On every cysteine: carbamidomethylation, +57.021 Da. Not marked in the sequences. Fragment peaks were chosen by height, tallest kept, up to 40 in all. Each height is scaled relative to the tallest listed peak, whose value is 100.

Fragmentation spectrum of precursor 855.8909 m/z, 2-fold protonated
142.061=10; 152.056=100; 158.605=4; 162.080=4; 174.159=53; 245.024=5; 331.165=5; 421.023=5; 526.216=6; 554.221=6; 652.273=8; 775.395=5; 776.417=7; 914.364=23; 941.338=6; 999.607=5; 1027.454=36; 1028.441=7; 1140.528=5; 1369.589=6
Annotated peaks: y5 = 652.27 | y7 = 914.36 | y8 = 1027.45 | y9 = 1140.53 | y11 = 1369.59 | b5-17 = 554.22
Peptide: LNNDNIIFDTDTCR
Conf.: 0.90
Competing matches: -
Theoretical neutral mass: 1709.7679 Da
Precursor mass error: -0.4 ppm
Matched intensity: 28%
Cleavages seen: 5 of 13
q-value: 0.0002
Protein: THO complex subunit 2 (CELE_T21B10.3, Q22624)
Residues: 553-566
Organism: Caenorhabditis elegans
Stretches of unproven order: L1-N3, D4-N5, F8-D9, T10-R14

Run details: The sample originates from Caenorhabditis elegans. Conditions of this sample: material: whole worm lysate, RNA bait pulldown; time: gravid adult; medium: NGM plates with E. coli HB101. The proteins underwent trypsin digestion. These spectra were measured on Q Exactive. Fragment peaks have been charge-reduced to 1+ wherever their charge could be determined.